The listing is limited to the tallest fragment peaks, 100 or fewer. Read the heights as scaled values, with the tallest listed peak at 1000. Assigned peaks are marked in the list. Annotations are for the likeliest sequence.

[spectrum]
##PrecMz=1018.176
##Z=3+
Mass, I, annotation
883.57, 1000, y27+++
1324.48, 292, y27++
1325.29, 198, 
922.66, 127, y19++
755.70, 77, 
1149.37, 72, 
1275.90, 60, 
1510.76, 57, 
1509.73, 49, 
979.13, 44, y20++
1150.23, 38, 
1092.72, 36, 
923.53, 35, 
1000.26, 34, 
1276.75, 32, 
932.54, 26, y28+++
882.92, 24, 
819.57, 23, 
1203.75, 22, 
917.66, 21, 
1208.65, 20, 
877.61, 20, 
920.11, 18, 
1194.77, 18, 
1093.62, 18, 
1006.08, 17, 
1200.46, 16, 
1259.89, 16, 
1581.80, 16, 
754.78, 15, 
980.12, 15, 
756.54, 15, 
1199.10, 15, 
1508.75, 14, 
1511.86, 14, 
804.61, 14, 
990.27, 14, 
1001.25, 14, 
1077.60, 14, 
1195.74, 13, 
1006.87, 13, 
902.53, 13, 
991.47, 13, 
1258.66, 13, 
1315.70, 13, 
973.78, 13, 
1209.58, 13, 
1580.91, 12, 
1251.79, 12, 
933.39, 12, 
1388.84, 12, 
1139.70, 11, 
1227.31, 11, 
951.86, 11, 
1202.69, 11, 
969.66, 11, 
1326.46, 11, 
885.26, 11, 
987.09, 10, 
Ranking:
#1 EAGFPPGVIN(+0.98)IIPGYGPTAGGAIASHMDVDK, very weak, 35%
#2 EAGFPPGVINIIPGYGPTAGGAIASHMDVDK selected as M+1, very weak, 25%

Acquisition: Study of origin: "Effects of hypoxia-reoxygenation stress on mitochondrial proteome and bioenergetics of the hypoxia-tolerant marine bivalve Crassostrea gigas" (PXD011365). The sample derives from Magallana gigas. Experimental condition: material: gill mitochondria; extract: phosphoprotein-enriched mitochondrial proteins. Proteins were cut into peptides with trypsin. Low-resolution MS/MS; allow 0.5 m/z on fragment masses.